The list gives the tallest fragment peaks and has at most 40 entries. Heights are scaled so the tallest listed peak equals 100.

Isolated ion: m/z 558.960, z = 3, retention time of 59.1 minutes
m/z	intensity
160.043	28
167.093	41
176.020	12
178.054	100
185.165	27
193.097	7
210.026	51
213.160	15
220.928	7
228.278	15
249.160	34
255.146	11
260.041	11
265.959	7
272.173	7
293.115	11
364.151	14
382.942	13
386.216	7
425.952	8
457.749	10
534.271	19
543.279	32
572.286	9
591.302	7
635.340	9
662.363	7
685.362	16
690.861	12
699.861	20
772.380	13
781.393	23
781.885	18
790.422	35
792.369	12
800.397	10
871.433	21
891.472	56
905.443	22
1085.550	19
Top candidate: IYEAIH[Carbamidomethyl]TGAYINPR
Estimated confidence: probable
PTMs: carbamidomethylation on H6
Molecular formula: C76H115N21O22
Monoisotopic mass: 1673.8526 Da
Intensity explained: 40%
Residues the ladder does not order: A4-I5, G8-A9, Y10-I11, P13-R14
Assigned peaks:
a2+: 249.16
y2-NH3+: 255.15
y2+: 272.17
int. YEA: 364.15
y3+: 386.22
y9-H2O++: 534.27
y9++: 543.28
y11++: 635.34
y5+: 662.36
y12-H2O++: 690.86
y12++: 699.86
y13-H2O++: 772.38
y13++: 781.39
y7+: 790.42
y8+: 891.47
y9+: 1085.55

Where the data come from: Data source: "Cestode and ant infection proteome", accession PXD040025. Biological source: Temnothorax nylanderi. Digestion protease: trypsin. Fragment spectra were generated by HCD and measured on Q Exactive HF.